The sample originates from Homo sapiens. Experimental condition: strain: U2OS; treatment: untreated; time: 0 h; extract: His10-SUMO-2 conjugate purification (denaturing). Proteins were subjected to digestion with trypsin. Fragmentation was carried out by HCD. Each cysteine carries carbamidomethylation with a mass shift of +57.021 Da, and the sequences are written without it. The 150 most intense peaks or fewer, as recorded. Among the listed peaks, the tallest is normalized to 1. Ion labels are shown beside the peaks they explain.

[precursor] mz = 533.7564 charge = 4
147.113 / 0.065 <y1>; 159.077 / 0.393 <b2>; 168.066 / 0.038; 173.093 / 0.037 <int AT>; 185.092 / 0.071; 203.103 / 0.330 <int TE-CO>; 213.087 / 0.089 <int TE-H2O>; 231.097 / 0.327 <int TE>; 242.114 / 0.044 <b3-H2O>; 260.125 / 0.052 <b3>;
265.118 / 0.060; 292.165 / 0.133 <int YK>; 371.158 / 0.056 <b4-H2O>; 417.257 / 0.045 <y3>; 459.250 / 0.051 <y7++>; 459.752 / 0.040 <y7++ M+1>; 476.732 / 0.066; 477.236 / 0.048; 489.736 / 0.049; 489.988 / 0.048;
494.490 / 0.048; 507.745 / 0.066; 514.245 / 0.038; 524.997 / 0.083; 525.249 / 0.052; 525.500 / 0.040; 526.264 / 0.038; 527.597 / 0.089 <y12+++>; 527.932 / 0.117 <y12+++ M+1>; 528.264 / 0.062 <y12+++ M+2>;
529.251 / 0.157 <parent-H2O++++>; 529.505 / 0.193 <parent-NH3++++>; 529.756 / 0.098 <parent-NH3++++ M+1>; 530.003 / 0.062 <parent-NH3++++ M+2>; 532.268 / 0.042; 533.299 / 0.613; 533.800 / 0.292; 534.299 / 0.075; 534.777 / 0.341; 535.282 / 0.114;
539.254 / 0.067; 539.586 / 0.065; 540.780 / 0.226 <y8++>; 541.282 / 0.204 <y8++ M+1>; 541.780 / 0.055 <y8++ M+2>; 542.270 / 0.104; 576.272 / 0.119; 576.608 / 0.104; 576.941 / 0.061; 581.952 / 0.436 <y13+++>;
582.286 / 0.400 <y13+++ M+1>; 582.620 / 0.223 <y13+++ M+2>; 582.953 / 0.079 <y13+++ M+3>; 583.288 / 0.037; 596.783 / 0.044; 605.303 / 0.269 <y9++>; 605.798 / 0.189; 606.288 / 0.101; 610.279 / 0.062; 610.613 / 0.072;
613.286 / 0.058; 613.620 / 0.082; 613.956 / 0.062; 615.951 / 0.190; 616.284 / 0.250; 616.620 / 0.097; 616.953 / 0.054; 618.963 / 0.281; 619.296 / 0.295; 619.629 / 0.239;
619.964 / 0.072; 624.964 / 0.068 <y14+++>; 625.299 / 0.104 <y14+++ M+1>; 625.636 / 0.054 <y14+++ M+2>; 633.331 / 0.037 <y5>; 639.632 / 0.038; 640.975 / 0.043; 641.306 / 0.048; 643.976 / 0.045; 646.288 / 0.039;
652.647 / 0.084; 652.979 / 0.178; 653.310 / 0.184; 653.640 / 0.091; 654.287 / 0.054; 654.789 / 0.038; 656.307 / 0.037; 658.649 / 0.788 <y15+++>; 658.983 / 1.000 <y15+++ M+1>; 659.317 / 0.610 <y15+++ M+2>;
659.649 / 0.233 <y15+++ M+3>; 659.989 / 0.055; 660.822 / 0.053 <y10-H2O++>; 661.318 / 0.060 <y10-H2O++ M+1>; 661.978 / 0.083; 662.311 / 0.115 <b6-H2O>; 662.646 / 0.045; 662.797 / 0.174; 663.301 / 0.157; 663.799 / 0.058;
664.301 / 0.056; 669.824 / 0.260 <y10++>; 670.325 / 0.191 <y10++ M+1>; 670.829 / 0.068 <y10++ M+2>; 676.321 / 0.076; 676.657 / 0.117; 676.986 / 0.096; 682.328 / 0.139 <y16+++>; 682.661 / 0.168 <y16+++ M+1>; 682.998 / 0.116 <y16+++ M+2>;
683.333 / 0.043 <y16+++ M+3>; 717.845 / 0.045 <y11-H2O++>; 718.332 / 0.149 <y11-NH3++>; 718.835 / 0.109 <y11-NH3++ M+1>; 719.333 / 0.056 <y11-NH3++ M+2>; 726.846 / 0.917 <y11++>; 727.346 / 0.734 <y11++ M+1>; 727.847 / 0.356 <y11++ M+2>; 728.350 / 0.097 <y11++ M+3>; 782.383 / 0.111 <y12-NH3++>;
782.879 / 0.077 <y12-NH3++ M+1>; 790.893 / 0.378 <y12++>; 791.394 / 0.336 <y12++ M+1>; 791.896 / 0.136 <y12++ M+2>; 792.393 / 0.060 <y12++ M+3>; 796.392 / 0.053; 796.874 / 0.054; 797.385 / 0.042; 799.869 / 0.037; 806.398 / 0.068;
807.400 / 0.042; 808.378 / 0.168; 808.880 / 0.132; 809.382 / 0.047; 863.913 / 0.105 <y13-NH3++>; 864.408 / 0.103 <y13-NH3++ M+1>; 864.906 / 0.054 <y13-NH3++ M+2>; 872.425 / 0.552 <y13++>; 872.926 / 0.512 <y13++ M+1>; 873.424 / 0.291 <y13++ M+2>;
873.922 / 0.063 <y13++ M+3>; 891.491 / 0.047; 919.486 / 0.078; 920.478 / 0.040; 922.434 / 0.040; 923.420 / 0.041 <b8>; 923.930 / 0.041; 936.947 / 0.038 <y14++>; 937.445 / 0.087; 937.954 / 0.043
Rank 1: SATEYKNEEYQRSERNK
Probability: 99%
Chemical formula: C88H138N28O34; Protein: YTH domain-containing protein 1 (YTHDC1, Q96MU7); Residues: 91-107; Species: Homo sapiens; Residues whose order the peaks leave open: Q11-R12, S13-E14, R15-N16